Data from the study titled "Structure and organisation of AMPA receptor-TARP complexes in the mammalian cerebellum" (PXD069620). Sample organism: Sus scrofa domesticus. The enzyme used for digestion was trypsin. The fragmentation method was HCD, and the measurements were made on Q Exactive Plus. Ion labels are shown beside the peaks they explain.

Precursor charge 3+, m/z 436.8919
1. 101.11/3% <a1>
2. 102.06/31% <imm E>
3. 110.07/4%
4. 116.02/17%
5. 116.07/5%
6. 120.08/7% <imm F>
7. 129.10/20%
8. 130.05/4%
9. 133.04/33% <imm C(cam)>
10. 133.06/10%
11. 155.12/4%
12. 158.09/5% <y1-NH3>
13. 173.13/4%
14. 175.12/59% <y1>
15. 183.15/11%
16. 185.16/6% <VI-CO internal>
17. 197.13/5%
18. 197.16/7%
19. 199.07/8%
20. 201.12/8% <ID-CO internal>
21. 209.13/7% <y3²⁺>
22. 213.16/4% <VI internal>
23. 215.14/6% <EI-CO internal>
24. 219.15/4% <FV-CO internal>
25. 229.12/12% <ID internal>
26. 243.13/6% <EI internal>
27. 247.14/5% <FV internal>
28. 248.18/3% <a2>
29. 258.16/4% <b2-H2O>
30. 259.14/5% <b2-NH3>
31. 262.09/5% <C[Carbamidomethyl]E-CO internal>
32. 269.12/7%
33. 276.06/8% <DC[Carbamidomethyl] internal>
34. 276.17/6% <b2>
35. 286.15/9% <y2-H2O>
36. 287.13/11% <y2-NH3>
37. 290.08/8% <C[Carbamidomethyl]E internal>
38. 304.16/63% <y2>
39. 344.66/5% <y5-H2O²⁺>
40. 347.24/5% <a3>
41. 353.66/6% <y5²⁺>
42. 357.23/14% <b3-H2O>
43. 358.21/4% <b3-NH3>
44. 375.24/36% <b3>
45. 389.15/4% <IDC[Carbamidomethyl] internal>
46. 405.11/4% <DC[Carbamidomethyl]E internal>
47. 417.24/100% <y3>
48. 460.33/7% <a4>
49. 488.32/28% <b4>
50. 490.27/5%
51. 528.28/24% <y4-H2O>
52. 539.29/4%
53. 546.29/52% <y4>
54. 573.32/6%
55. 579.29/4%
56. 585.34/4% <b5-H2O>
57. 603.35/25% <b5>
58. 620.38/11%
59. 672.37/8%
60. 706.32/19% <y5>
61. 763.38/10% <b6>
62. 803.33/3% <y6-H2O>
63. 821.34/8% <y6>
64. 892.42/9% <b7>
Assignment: KFVIDC[Carbamidomethyl]EIER (99%)
Modified residues: carbamidomethylation on C6; Elemental formula: C57H93N15O18S; Theoretical neutral mass: 1307.6544 Da; Precursor mass error: -0.4 ppm; Intensity explained: 82%; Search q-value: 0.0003; Observed mass: 1307.654 Da